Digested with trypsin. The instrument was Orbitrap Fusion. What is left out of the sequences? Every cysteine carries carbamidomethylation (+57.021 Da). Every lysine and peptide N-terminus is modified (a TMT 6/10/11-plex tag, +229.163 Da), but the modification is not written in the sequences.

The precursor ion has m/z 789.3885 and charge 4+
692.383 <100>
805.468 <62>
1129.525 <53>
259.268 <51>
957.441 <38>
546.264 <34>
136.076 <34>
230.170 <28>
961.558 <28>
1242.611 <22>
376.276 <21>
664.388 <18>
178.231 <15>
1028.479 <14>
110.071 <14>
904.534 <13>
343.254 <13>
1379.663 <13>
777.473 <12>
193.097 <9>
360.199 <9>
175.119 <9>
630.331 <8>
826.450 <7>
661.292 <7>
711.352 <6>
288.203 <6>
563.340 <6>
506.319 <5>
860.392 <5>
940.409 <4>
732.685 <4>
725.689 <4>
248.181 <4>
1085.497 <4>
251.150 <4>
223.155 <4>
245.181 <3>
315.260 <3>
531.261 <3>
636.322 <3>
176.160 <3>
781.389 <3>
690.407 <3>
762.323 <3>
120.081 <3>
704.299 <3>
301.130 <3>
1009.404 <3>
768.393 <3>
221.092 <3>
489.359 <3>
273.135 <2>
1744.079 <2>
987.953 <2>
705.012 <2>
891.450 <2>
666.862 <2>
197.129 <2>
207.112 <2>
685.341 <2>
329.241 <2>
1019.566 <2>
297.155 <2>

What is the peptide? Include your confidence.
1. IYGEIVGYGSTGDAYHITAPAQDGEGGAR, 99%

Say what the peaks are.
175.119 [y1+]; 360.199 [y4+]; 546.264 [y6+]; 661.292 [y7+]; 860.392 [y9+]; 957.441 [y10+]; 1028.479 [y11+]; 1129.525 [y12+]; 1242.611 [y13+]; 1379.663 [y14+]; 343.254 [b1+]; 506.319 [b2+]; 563.340 [b3+]; 692.383 [b4+]; 805.468 [b5+]; 904.534 [b6+]; 961.558 [b7+]; 940.409 [y10-NH3+]; 315.260 [a1+]; 664.388 [a4+]; 777.473 [a5+]; 193.097 [internal YG-CO]; 221.092 [internal YG]; 223.155 [internal HI-CO]; 251.150 [internal HI]; 273.135 [internal YH-CO]; 297.155 [internal PAQ]; 301.130 [internal YH]; 110.071 [immonium H]; 136.076 [immonium Y]; 230.170 [tag ion]

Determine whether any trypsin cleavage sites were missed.
There are none.

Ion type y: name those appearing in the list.
y1, y4, y6, y7, y9, y10, y11, y12, y13 and y14.

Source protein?
3-oxoacyl-[acyl-carrier-protein] synthase 2 (fabF, O34340), residues 253 to 281.